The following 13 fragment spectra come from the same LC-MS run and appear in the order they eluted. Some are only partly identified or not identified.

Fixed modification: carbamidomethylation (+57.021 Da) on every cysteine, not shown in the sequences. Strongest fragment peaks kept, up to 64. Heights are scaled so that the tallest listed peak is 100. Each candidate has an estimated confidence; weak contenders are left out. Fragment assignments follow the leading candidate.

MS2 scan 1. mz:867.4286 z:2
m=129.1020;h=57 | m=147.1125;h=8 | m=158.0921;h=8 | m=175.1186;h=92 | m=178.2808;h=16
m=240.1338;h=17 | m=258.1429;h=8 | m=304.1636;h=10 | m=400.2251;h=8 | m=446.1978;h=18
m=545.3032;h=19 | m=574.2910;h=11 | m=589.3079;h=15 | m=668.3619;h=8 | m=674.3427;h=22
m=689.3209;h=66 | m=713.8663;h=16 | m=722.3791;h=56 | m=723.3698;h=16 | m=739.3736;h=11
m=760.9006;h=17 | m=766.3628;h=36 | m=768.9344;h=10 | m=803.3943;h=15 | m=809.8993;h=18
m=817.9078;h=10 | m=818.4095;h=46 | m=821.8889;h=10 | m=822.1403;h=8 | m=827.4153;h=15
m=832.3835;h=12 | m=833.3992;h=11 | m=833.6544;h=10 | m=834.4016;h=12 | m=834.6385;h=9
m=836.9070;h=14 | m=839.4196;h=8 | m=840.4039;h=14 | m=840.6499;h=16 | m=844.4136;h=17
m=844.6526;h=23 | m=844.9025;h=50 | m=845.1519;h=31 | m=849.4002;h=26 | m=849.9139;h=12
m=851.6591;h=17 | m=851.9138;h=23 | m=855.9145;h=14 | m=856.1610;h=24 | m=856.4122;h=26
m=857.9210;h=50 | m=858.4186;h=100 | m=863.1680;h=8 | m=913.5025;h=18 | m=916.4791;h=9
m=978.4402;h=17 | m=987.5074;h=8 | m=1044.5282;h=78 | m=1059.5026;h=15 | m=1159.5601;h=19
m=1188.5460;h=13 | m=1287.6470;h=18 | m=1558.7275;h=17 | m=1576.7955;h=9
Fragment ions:
158.0921: y1-NH3
175.1186: y1
304.1636: y2
446.1978: b4
545.3032: y4
574.2910: b5
674.3427: y5
689.3209: b6
713.8663: y12-NH3^2+
722.3791: y12^2+
803.3943: y6
857.9210: p-H2O^2+
858.4186: p-NH3^2+
916.4791: y7
987.5074: y8
1044.5282: y9
1059.5026: b10
1159.5601: y10
1188.5460: b11
1287.6470: y11
1558.7275: b14
Hits:
  SSDRKDGALEEQIER as its M+1 isotope (very strong, 99%)
Measured neutral mass: 1732.843 Da (M+1 peak)

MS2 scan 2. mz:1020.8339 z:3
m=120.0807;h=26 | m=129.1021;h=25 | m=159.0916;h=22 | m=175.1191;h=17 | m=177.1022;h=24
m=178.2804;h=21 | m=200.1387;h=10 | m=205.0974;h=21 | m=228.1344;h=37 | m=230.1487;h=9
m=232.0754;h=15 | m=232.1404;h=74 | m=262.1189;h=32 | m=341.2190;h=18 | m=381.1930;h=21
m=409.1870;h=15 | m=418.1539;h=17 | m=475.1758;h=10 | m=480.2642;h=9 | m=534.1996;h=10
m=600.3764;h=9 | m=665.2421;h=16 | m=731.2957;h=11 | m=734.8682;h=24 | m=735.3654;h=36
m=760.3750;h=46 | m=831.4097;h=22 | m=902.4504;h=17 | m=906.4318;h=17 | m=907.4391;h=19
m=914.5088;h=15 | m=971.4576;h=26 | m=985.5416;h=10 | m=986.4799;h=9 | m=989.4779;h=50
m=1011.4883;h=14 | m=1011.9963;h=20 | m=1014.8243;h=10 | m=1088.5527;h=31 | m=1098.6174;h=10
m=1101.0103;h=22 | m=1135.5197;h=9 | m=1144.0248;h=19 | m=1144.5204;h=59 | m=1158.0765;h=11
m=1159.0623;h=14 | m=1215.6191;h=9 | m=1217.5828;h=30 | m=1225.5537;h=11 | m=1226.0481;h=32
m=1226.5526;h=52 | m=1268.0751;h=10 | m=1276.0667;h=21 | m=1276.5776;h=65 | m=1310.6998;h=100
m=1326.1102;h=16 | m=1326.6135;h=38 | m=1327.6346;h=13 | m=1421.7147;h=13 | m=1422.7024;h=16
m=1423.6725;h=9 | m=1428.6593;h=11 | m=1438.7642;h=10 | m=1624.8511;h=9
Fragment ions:
175.1191: y1
200.1387: a2
228.1344: b2
232.1404: y2
341.2190: b3
760.3750: y7
831.4097: y8
902.4504: y9
986.4799: b18^2+
989.4779: y10
1014.8243: p-NH3^3+
1088.5527: y11
1158.0765: y23^2+
1217.5828: y12
Hits:
  INIMCIGHSLNAMSATKEVSAAPAICSGR as its M+1 isotope (strong, 90%)
Measured neutral mass: 3059.480 Da (M+1 peak)

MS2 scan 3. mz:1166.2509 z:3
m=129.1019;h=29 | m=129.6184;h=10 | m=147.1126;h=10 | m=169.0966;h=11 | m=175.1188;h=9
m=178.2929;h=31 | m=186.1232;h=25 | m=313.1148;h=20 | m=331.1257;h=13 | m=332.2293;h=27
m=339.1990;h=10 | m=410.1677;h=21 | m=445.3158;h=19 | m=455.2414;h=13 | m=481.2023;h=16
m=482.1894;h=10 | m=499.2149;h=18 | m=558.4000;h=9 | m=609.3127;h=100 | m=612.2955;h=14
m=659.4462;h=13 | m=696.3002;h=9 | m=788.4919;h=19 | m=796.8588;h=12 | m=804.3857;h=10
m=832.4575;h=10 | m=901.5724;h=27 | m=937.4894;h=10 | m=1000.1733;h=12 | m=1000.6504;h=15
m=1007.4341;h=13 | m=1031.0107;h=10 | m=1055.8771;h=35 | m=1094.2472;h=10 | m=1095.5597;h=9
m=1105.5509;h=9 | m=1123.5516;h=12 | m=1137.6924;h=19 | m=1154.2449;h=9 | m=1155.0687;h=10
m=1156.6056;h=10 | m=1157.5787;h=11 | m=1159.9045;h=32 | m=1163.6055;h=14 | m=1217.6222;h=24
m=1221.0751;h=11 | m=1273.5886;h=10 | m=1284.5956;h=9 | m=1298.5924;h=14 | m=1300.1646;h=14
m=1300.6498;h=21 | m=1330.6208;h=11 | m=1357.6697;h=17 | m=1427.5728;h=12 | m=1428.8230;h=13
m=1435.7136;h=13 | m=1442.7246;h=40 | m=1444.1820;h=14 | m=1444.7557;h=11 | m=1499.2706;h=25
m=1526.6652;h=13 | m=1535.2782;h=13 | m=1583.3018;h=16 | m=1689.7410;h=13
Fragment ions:
129.1019: y1-H2O
147.1126: y1
169.0966: internal PA
186.1232: internal KG
313.1148: b3-H2O
331.1257: b3
332.2293: y3
410.1677: b4-H2O
445.3158: y4
481.2023: b5-H2O
482.1894: b5-NH3
499.2149: b5
558.4000: y5
612.2955: b6
659.4462: y6
788.4919: y7
901.5724: y8
1000.6504: y9
1031.0107: y18^2+
1055.8771: y28^3+
1137.6924: y10
1155.0687: y20-NH3^2+
1159.9045: p-H2O^3+
1163.6055: y20^2+
1300.1646: y22^2+
1357.6697: y23^2+
1428.8230: y12
1435.7136: b13
1442.7246: y25^2+
1499.2706: y26^2+
1583.3018: y28^2+
Hits:
  ESNPALGIDCLHKGSNDMQYQHVIETLIGKK as its M+1 isotope (very strong, 99%)
Measured neutral mass: 3495.731 Da (M+1 peak)

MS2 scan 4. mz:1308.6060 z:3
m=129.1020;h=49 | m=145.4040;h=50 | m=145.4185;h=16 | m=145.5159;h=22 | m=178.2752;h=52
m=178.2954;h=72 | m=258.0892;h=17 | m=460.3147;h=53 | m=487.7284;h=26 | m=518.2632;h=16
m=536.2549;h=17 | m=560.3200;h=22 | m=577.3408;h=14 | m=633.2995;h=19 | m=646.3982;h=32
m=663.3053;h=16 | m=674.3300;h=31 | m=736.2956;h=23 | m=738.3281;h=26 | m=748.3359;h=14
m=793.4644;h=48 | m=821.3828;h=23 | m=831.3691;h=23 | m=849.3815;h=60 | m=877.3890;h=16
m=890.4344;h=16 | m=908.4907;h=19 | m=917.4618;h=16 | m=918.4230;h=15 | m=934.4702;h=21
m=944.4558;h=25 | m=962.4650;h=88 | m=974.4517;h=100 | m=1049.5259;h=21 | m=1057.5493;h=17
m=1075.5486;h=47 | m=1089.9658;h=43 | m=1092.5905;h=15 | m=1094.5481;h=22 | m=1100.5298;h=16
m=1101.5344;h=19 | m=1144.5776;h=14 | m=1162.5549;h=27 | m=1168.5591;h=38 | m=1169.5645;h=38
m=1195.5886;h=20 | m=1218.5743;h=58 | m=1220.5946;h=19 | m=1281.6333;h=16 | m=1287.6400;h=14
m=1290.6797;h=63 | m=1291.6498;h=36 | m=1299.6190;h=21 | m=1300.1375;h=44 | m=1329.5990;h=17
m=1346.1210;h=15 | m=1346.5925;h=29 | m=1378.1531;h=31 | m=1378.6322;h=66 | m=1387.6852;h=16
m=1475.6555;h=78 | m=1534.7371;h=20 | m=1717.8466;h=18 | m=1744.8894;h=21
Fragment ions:
487.7284: y8^2+
518.2632: y4
536.2549: b4
633.2995: b5
738.3281: y12^2+
877.3890: y7
974.4517: y8
1089.9658: y18^2+
1168.5591: b9
1169.5645: b9 13C
1218.5743: y10
1329.5990: y23^2+
1378.1531: y24^2+
1475.6555: y12
1534.7371: b13
1744.8894: b15
Hits:
  FMKEPPYFQPPTAPLPQNGCFPCPFPCQAQQSR as its M+1 isotope (strong, 90%)
Measured neutral mass: 3922.796 Da (M+1 peak)

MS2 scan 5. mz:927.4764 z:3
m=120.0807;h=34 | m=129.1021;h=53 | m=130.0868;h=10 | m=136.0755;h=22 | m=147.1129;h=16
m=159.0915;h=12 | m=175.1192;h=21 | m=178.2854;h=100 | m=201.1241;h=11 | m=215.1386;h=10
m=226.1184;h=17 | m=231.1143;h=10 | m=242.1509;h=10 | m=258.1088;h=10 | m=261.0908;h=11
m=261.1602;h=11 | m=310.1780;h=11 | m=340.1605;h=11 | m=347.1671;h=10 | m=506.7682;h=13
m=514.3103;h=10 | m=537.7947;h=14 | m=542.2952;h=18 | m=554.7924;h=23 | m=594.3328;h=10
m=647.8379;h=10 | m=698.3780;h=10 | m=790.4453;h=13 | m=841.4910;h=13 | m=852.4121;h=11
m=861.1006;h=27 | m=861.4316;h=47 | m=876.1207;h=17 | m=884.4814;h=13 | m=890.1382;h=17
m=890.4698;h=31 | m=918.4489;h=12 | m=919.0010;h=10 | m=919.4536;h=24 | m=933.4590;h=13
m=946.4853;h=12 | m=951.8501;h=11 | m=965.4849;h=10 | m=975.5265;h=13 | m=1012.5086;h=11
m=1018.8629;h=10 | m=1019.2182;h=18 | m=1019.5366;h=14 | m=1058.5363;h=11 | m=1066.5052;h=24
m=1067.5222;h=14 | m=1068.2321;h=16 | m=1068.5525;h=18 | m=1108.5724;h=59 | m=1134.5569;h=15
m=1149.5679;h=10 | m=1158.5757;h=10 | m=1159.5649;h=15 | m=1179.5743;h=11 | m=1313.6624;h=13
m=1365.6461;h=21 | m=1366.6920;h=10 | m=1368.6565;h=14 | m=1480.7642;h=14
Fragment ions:
120.0807: immonium F
129.1021: y1-H2O
130.0868: y1-NH3
136.0755: immonium Y
147.1129: y1
226.1184: b3-H2O
310.1780: y2
340.1605: internal PQN
506.7682: b10^2+
542.2952: b11^2+
554.7924: y9^2+
647.8379: b13-NH3^2+
698.3780: y5
841.4910: b8
1108.5724: y9
1368.6565: y11
Hits:
  AATKLENLGNALDVMEPQNAQLFYK as its M+2 isotope (strong, 90%)
Measured neutral mass: 2779.407 Da (M+2 peak)

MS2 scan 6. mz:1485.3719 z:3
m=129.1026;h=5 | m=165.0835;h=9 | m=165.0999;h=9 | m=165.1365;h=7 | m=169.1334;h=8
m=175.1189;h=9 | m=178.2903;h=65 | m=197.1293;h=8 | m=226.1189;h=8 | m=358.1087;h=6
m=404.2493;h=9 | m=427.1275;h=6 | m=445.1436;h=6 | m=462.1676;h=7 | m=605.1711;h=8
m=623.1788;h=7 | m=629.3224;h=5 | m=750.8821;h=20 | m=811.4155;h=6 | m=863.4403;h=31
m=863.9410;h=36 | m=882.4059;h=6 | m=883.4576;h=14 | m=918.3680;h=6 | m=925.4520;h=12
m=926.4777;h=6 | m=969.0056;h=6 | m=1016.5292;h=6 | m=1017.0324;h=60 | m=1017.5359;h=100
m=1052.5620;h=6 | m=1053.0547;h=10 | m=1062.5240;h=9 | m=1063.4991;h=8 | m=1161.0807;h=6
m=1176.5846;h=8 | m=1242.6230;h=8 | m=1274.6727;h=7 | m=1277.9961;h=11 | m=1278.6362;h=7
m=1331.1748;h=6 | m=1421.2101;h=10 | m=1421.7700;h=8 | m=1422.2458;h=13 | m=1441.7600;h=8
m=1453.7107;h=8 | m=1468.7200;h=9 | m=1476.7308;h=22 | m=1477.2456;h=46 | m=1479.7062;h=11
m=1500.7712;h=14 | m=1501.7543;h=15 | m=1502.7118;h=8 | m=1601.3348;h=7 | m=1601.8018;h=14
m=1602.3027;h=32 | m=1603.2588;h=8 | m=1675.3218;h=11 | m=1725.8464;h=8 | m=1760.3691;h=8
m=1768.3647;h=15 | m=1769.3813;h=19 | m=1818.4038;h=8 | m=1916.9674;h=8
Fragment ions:
175.1189: y1
358.1087: b3-H2O
445.1436: b4-H2O
605.1711: b5-H2O
623.1788: b5
629.3224: y10-NH3^2+
750.8821: y12^2+
811.4155: y6
863.9410: y14^2+
918.3680: b8
925.4520: y7
969.0056: y16^2+
1017.5359: y17^2+
1053.0547: y18^2+
1062.5240: y8
1161.0807: y20^2+
1274.6727: y10
1331.1748: y23^2+
1500.7712: y12
1601.8018: y28^2+
1602.3027: y28^2+ 13C
1675.3218: y29^2+
1768.3647: y31^2+
Hits:
  EMDSCPVVGEFPSQNDINLSEAPPLPQ(+0.98)PEVIHNMTEFKR as its M+1 isotope (weak, 40%)
  EMDSCPVVGEFPSQNDIN(+0.98)LSEAPPLPQPEVIHNMTEFKR as its M+1 isotope (very weak, 30%)
  EMDSCPVVGEFPSQN(+0.98)DINLSEAPPLPQPEVIHNMTEFKR as its M+1 isotope (very weak, 10%)
Measured neutral mass: 4453.094 Da (M+1 peak)

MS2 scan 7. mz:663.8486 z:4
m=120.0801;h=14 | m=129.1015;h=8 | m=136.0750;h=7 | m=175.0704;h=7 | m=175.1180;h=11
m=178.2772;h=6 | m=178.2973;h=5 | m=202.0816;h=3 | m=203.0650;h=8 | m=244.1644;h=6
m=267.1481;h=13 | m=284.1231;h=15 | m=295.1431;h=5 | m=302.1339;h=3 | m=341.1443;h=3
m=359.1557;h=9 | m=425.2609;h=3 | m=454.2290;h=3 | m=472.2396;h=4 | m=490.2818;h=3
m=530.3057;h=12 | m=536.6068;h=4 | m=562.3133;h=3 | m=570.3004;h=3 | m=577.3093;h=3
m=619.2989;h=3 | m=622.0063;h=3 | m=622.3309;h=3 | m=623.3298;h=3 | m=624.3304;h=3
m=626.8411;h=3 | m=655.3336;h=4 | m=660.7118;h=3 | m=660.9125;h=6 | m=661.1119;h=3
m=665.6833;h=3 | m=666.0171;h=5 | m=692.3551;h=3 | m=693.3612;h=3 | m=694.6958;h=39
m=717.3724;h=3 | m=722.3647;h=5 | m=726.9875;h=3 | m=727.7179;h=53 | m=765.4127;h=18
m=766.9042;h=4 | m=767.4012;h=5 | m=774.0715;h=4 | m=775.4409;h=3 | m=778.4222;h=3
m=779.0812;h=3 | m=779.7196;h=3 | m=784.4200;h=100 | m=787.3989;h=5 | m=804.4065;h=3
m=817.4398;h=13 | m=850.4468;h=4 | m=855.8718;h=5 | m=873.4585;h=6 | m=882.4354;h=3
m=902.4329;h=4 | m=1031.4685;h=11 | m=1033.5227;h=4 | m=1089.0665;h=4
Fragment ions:
120.0801: immonium F
175.0704: a2
175.1180: y1
203.0650: b2
284.1231: b3-H2O
302.1339: b3
341.1443: b4-H2O
359.1557: b4
454.2290: b5-H2O
472.2396: b5
530.3057: y9^2+
622.0063: y16^3+
665.6833: y17^3+
666.0171: y17^3+ 13C
694.6958: y18^3+
727.7179: y19^3+
765.4127: y20^3+
766.9042: y14^2+
767.4012: y14^2+ 13C
784.4200: y21^3+
817.4398: y22^3+
Hits:
  DSVGLVSMFR(+28.03)GMGLDTAFRPPSKR (very weak, 35%)
Measured neutral mass: 2651.365 Da

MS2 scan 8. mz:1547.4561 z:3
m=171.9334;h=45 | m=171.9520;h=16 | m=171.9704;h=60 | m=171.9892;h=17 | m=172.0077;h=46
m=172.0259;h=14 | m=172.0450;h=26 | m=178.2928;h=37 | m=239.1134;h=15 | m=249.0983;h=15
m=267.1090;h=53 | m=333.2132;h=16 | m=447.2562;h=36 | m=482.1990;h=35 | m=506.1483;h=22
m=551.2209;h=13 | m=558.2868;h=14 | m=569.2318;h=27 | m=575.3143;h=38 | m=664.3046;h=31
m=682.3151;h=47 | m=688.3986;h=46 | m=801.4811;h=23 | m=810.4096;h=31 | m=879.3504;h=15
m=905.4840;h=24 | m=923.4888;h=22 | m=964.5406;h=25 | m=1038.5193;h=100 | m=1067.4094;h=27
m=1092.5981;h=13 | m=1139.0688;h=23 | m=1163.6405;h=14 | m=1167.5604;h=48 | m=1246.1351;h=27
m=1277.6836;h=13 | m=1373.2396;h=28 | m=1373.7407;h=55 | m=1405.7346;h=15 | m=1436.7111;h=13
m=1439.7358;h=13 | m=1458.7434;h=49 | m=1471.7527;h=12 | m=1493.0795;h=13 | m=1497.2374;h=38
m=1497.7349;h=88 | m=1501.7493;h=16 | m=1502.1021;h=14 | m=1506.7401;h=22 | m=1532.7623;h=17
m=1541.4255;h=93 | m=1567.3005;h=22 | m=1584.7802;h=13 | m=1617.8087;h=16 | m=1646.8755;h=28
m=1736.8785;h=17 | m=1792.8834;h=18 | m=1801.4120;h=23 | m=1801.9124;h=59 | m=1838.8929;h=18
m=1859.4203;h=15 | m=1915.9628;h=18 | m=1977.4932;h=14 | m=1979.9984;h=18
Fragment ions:
239.1134: a2
249.0983: b2-H2O
267.1090: b2
333.2132: y3
447.2562: y4
482.1990: b5
551.2209: b6-H2O
558.2868: y5-NH3
569.2318: b6
575.3143: y5
664.3046: b7-H2O
682.3151: b7
688.3986: y6
801.4811: y7
810.4096: b8
905.4840: b9-H2O
923.4888: b9
964.5406: y8
1038.5193: b10
1092.5981: y9
1139.0688: b21^2+
1163.6405: y10
1167.5604: b11
1246.1351: b23^2+
1277.6836: y11
1373.2396: y24^2+
1373.7407: y24^2+ 13C
1405.7346: y12
1439.7358: b27^2+
1497.2374: b28^2+
1497.7349: b28^2+ 13C
1506.7401: b14
1567.3005: y28^2+
1617.8087: b30^2+
1646.8755: y14
1801.4120: y32^2+
1801.9124: y32^2+ 13C
Hits:
  HESGASIKIDEPLEGSEDRIITITGTQDQIQNAQYLLQNSVK as its M+1 isotope (strong, 90%)
Measured neutral mass: 4639.346 Da (M+1 peak)

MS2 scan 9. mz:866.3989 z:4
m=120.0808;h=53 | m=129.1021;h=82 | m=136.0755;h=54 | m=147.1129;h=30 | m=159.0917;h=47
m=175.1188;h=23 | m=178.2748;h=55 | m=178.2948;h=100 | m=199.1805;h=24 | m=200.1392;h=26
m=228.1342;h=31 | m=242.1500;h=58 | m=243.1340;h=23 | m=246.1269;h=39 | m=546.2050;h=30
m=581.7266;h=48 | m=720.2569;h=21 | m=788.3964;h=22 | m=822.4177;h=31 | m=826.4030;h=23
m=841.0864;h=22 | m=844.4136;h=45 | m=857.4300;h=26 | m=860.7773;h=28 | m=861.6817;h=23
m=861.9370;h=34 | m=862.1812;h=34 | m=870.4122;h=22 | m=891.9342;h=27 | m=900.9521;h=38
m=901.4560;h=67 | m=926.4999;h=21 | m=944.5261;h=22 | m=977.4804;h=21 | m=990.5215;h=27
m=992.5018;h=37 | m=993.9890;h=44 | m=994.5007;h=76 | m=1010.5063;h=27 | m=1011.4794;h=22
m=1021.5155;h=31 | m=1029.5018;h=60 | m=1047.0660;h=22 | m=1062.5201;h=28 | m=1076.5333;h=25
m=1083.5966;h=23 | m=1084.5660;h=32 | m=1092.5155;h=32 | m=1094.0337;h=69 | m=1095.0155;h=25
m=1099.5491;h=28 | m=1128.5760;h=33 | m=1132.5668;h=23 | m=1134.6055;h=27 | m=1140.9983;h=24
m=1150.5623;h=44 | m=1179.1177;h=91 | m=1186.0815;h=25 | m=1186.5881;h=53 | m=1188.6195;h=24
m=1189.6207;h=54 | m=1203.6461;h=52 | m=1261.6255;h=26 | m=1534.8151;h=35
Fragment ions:
129.1021: y1-H2O
147.1129: y1
159.0917: immonium W
720.2569: b5
844.4136: y15^2+
891.9342: y16-H2O^2+
900.9521: y16^2+
901.4560: y16^2+ 13C
993.9890: y17^2+
1029.5018: y18^2+
1094.0337: y19^2+
1134.6055: y10
1150.5623: y20^2+
1186.0815: y21^2+
1186.5881: y21^2+ 13C
Hits:
  CQMNWDQQALEAWLEESAHKDSDSLTLQK as its M+1 isotope (strong, 90%)
Measured neutral mass: 3461.566 Da (M+1 peak)

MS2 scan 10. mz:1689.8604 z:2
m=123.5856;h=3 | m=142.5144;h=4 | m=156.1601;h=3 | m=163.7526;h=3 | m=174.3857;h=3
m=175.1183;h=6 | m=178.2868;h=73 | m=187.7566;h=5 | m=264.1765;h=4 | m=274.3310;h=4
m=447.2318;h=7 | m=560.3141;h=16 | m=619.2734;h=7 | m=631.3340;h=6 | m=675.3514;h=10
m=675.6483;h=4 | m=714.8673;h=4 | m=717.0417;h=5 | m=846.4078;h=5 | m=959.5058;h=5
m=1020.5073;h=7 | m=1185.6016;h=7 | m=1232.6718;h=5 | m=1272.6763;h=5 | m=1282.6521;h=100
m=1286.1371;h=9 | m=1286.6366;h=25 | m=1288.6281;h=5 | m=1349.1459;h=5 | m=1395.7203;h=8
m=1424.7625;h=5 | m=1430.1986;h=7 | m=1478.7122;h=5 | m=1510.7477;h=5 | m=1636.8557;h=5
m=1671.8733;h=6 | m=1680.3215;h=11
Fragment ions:
175.1183: y1
675.3514: y5
959.5058: y8
1185.6016: y10
1282.6521: y11
Hits:
  LMENLNTLDLQNNDLLQIPPELGNCVQLR as its M+1 isotope (very weak, 25%)
  LMENLN(+0.98)TLDLQNNDLLQIPPELGNCVQLR (very weak, 20%)
  LMEN(+0.98)LNTLDLQNNDLLQIPPELGNCVQLR (very weak, 20%)
  LMENLNTLDLQNN(+0.98)DLLQIPPELGNCVQLR (very weak, 10%)
Deamidation and a 13C precursor both add about 1 Da.
Measured neutral mass: 3377.706 Da (M+1 peak)

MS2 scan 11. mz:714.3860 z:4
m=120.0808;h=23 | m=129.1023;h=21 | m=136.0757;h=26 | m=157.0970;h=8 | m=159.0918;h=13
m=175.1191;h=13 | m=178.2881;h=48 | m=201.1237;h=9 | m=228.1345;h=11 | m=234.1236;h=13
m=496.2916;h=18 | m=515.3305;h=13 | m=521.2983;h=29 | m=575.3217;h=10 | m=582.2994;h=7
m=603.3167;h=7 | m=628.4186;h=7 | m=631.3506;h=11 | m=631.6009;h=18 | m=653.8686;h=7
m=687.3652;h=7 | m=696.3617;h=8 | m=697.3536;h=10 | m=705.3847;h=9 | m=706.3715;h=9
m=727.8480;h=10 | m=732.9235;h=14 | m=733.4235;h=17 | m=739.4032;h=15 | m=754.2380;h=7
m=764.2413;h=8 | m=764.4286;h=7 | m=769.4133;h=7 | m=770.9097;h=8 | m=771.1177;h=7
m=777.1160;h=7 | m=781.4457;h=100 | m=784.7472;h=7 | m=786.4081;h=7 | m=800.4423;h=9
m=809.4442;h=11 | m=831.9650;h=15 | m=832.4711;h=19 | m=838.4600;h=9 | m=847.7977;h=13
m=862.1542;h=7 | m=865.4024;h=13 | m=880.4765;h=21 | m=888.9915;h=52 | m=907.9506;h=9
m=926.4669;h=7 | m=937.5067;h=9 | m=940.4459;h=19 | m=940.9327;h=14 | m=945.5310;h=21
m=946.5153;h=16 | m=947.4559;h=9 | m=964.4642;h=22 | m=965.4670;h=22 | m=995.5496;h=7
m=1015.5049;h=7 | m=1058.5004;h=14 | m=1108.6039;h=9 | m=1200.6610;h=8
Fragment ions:
120.0808: immonium F
175.1191: y1
521.2983: y13^3+
603.3167: b6-H2O
732.9235: y12^2+
733.4235: y12^2+ 13C
781.4457: y13^2+
831.9650: y14^2+
832.4711: y14^2+ 13C
865.4024: b8
880.4765: y15-NH3^2+
888.9915: y15^2+
945.5310: y16^2+
964.4642: b9
965.4670: b9 13C
1108.6039: y19-NH3^2+
Hits:
  EPSPPIDEVINTPGVVDRFVEFLKR as its M+1 isotope (strong, 90%)
Measured neutral mass: 2853.515 Da (M+1 peak)

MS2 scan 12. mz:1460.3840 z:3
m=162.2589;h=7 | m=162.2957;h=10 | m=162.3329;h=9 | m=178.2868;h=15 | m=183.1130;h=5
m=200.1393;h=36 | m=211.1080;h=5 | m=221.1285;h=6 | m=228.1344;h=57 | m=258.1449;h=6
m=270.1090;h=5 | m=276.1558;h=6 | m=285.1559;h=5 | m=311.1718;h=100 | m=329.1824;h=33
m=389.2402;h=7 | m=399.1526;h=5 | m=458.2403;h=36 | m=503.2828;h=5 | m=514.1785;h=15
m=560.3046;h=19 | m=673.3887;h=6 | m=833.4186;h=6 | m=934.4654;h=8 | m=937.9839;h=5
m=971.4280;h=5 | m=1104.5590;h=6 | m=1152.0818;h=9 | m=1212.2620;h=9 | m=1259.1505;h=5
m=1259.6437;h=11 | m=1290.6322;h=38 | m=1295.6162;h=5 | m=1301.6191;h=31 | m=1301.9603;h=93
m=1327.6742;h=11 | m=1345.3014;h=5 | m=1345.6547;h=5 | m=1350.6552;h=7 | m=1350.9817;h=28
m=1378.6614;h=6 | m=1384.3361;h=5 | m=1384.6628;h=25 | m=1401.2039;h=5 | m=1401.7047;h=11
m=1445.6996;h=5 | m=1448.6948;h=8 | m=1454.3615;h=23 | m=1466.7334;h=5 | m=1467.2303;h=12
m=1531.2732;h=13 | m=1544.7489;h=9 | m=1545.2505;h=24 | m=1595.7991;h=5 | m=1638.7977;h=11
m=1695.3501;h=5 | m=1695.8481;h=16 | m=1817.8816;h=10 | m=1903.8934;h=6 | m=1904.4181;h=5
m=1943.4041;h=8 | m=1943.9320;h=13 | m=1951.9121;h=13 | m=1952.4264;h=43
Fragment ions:
200.1393: a2
211.1080: b2-NH3
228.1344: b2
258.1449: y2-H2O
270.1090: internal PGD
276.1558: y2
285.1559: internal IGN
311.1718: b3-H2O
329.1824: b3
389.2402: y3
399.1526: internal PGDE
458.2403: b4-H2O
503.2828: y4
514.1785: internal PGDED
560.3046: y5
673.3887: y6
833.4186: y7
934.4654: y8
937.9839: y17^2+
1152.0818: y21^2+
1259.1505: y23^2+
1259.6437: y23^2+ 13C
1290.6322: y12
1327.6742: y24^2+
1350.6552: y36^3+
1350.9817: y36^3+ 13C
1384.3361: y37^3+
1384.6628: y37^3+ 13C
1401.2039: y25^2+
1401.7047: y25^2+ 13C
1454.3615: p-NH3^3+
1466.7334: y26^2+
1467.2303: y26^2+ 13C
1544.7489: b27^2+
1545.2505: b27^2+ 13C
1695.3501: y30^2+
1695.8481: y30^2+ 13C
Hits:
  NLTFPGDEDLSEKMFHTLGELETVRLDGEGITCIGNLEK as its M+1 isotope (very strong, 99%)
Measured neutral mass: 4378.130 Da (M+1 peak)

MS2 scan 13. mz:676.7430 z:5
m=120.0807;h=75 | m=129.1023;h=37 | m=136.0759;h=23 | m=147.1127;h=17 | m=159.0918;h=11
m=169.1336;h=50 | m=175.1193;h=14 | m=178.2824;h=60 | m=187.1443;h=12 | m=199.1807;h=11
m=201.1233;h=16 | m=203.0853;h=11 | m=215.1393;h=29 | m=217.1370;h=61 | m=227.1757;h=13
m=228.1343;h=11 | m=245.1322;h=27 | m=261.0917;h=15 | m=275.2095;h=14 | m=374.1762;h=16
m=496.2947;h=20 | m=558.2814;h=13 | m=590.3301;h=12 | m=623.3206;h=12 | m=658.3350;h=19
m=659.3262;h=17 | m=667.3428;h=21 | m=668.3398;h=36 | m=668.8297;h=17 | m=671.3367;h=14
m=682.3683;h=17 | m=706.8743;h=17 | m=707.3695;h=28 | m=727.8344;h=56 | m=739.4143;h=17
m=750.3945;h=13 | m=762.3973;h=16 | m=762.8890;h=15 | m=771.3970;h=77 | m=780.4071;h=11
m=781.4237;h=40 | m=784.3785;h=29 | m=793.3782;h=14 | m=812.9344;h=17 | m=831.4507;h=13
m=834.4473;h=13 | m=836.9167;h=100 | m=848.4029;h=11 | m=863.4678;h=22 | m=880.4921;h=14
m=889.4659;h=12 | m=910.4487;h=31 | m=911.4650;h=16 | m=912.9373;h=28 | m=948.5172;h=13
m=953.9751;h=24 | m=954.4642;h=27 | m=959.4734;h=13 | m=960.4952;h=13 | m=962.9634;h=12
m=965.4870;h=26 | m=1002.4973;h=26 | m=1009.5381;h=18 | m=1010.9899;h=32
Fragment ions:
120.0807: immonium F
129.1023: y1-H2O
147.1127: y1
159.0918: immonium W
187.1443: internal TL-CO
199.1807: internal LL-CO
201.1233: internal LS
215.1393: internal TL
217.1370: a2
227.1757: internal LL
228.1343: internal LN
245.1322: b2
261.0917: internal ME
275.2095: y2
374.1762: b3
558.2814: y13^3+
590.3301: y4
623.3206: b11^2+
706.8743: y11^2+
707.3695: y11^2+ 13C
762.3973: y12-H2O^2+
762.8890: y12-NH3^2+
771.3970: y12^2+
780.4071: b14^2+
834.4473: y6
836.9167: y13^2+
910.4487: y14^2+
953.9751: y15^2+
1002.4973: y25^3+
1010.9899: y16^2+
Hits:
  LMELSEEKATLLNSFMEAEHQIMLWEKK as its M+1 isotope (strong, 90%)
Measured neutral mass: 3378.679 Da (M+1 peak)

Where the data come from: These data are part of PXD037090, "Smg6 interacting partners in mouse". Sampled organism(s): Mus musculus. The sample: material: chromatoid body from testis; genotype: control (Smg6 floxed, Ngn3-Cre negative); extract: DDX4 immunoprecipitation (chromatoid body isolation). Proteins were proteolysed with trypsin. Spectra were recorded on LTQ Orbitrap Elite using HCD fragmentation.